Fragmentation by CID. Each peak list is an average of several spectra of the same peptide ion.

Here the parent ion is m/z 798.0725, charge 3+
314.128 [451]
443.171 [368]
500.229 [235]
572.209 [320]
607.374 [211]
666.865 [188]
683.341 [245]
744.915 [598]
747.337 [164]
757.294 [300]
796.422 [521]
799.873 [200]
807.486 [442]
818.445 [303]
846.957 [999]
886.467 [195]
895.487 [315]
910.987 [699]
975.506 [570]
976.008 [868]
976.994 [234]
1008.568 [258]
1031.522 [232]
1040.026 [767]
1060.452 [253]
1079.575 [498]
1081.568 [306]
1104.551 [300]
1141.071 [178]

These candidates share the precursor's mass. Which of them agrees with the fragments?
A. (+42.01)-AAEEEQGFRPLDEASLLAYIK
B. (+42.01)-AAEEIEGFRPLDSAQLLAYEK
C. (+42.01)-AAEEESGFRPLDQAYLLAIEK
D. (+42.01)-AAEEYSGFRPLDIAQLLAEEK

Candidate A. Matched fragment ions of the b and y series: 15 for A, 5 for B, 7 for C and 5 for D.

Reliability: 99%
Assigned peaks: 314.128 -> b3, 443.171 -> b4, 572.209 -> b5, 607.374 -> y5, 666.865 -> y12++, 744.915 -> y13++, 757.294 -> b7, 807.486 -> y7, 818.445 -> y14++, 846.957 -> y15++, 910.987 -> y16++, 975.506 -> y17++, 976.008 -> y17++ iso1, 1031.522 -> y18-NH3++, 1040.026 -> y18++, 1060.452 -> b9, 1104.551 -> y19++